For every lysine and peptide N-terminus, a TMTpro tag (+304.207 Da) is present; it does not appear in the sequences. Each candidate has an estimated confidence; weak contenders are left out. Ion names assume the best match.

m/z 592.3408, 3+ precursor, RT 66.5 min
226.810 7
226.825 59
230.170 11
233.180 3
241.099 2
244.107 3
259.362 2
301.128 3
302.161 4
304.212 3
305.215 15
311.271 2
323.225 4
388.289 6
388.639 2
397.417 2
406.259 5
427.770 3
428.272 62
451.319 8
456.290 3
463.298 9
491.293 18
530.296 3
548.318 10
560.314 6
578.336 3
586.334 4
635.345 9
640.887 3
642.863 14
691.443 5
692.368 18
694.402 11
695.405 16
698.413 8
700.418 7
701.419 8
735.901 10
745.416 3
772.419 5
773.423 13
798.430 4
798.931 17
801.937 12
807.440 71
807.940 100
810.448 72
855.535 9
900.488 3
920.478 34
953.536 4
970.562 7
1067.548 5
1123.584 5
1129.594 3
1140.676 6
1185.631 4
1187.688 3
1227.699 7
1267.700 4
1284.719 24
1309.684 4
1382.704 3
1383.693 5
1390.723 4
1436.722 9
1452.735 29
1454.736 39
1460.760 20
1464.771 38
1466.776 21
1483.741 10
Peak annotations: 304.212 y2++, 305.215 intact tag, 428.272 y4++, 463.298 a1, 491.293 b1, 548.318 b2, 586.334 precursor-H2O+++, 635.345 b3, 642.863 y9++, 691.443 y3-NH3, 692.368 b4, 855.535 y4, 920.478 b6, 953.536 y5-NH3, 970.562 y5, 1067.548 b7, 1140.676 y7, 1227.699 y8, 1267.700 y9-NH3, 1284.719 y9
Sequence: WGSGIDFTKR
Confidence: 99%
Formula: C69[13C]14H129N17[15N]4O21 | Precursor mass error: -1.0 ppm | Backbone bonds with an ion: 8 of 9 | Taxon: Bdellovibrio bacteriovorus | Observed mass: 1774.001 Da | Order not shown by the fragments: K9-R10

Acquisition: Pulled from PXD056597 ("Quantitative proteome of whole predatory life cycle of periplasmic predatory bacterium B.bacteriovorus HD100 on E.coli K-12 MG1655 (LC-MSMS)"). The sample was sourced from Bdellovibrio bacteriovorus HD100. Sample details: strain: HD100 and K-12 MG1655; material: cell pellet; genotype: wild type; medium: Ca/HEPES buffer. Digestion protease: trypsin. Mass spectrometer: Orbitrap Fusion Lumos.